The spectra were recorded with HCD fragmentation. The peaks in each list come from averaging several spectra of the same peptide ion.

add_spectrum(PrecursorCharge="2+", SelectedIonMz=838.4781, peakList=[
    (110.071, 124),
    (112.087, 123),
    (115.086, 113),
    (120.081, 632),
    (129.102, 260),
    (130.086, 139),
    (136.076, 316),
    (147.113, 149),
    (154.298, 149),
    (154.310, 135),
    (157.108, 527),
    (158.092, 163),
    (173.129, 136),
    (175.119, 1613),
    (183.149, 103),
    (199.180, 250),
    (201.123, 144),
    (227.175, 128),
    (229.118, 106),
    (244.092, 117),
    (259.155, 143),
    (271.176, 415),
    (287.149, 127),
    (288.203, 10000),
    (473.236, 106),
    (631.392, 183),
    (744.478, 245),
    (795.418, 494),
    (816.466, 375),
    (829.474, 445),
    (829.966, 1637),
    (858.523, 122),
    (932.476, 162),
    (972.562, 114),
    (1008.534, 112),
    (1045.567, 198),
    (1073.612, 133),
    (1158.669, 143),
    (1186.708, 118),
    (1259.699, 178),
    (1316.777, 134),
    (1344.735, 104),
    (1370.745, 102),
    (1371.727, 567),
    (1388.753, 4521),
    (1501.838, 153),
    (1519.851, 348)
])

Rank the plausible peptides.
- RFITIINNTLSDIR (confidence 0.99)

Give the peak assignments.
175.12,y1
288.20,y2
932.48,y8
1045.57,y9
1259.70,y11
1519.85,y13
631.39,b5
744.48,b6
858.52,b7
972.56,b8
1073.61,b9
1186.71,b10
1388.75,b12
1501.84,b13
157.11,y1-H2O
158.09,y1-NH3
271.18,y2-NH3
473.24,y4-NH3
287.15,b2-NH3
1370.75,b12-H2O
1371.73,b12-NH3
829.47,p-H2O++
829.97,p-NH3++
173.13,internal LS-CO
199.18,internal II-CO
201.12,internal LS
227.18,internal II
229.12,internal DI
112.09,immonium R-NH3
120.08,immonium F

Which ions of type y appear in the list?
y1, y2, y8, y9, y11 and y13.